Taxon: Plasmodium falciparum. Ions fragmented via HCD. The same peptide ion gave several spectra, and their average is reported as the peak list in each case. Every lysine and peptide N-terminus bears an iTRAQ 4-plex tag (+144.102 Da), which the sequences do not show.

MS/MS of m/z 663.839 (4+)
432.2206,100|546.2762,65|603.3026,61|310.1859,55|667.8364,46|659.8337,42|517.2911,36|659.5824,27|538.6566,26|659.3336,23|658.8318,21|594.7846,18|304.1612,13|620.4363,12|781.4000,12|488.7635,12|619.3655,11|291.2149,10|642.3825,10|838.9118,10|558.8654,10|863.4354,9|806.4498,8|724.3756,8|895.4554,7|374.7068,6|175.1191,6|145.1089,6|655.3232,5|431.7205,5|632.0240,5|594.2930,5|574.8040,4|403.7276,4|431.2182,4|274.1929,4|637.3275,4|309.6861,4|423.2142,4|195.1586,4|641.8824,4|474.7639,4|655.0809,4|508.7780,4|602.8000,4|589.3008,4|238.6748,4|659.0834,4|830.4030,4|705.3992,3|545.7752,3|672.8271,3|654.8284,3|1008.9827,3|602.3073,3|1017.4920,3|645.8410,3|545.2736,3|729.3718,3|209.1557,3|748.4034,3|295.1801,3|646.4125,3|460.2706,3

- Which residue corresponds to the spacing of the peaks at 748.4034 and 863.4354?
  For a gap of 115.0320, the match is aspartate (D), with residue mass 115.0269.

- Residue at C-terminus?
  R, that is, arginine.

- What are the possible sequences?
  KSDEDLDNIEGDNITKEER (very strong)

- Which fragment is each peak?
  145.1089	intact tag
175.1191	y1
209.1557	b1 2+
304.1612	y2
310.1859	b3 2+
374.7068	b4 2+
403.7276	y5 2+
423.2142	b5-H2O 2+
432.2206	b5 2+
460.2706	y6 2+
488.7635	b6 2+
508.7780	y7-NH3 2+
517.2911	y7 2+
546.2762	b7 2+
574.8040	y8 2+
594.2930	b8-H2O 2+
594.7846	b8-NH3 2+
603.3026	b8 2+
619.3655	b3
658.8318	y10-H2O 2+
659.3336	precursor-H2O 4+
659.5824	precursor-NH3 4+
659.8337	b9 2+
667.8364	y10 2+
705.3992	y4
748.4034	b4
781.4000	y12 2+
806.4498	y5
830.4030	y13-NH3 2+
838.9118	y13 2+
863.4354	b5
895.4554	y14 2+
1008.9827	y16-NH3 2+
1017.4920	y16 2+

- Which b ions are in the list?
  b1, b3, b4, b5, b6, b7, b8 and b9.

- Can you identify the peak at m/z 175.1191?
  That's y1 at m/z 175.1191, in other words the last residue (R), charge 1+.